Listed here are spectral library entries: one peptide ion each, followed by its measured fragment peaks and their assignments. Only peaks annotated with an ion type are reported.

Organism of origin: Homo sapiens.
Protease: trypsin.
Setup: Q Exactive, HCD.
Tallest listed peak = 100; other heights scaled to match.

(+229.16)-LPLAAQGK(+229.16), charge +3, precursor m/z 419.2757
200.103(3) (internal AQ)
211.144(3) (internal PL)
217.153(4) (y2++)
230.170(59) (intact tag)
272.667(3) (y3-NH3++)
282.181(2) (internal PLA)
315.259(25) (a1)
343.254(100) (b1)
376.276(30) (y1)
433.297(89) (y2)
440.307(15) (b2)
525.397(15) (a3)
544.329(27) (y3-NH3)
553.391(70) (b3)
561.355(18) (y3)
596.434(12) (a4)
624.428(52) (b4)
632.395(7) (y4)
695.465(5) (b5)
Posterior probability: 0.99